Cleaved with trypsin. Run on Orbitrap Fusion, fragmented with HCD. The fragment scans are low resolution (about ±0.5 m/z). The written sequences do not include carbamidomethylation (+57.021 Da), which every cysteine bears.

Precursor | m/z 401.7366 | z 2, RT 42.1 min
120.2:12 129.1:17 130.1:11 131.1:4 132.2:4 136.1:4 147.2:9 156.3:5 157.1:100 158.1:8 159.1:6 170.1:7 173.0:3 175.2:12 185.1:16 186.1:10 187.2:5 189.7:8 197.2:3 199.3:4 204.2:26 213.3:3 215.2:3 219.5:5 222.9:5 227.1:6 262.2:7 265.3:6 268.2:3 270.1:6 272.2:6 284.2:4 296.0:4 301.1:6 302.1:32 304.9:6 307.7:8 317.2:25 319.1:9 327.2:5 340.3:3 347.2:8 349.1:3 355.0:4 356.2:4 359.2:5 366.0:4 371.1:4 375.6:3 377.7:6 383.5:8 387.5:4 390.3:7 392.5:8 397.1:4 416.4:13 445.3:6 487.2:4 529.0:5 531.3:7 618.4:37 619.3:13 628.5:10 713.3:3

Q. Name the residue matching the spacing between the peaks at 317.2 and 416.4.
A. For a gap of 99.2, the match is valine (V), with residue mass 99.1.

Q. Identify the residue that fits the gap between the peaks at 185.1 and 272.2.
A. gap=87.1; residue=serine (S); residue mass=87.0

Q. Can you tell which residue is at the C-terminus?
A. K, that is, lysine.

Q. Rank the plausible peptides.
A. ALSDVLGK
Posterior probability: 99%
Could also be: n/a

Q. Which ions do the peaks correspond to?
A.
mz,ion
129.1,y1-18
147.2,y1
157.1,a2
185.1,b2
204.2,y2
272.2,b3
317.2,y3
416.4,y4
531.3,y5
618.4,y6
619.3,y6 iso1
628.5,a7

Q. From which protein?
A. NADH-quinone oxidoreductase (nuoG, A0A2N9AWG6), residues 594 to 601.

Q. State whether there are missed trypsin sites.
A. Zero missed sites.

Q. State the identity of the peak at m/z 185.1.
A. It is b2 at m/z 185.1: the first 2 residues (AL), charge 1+.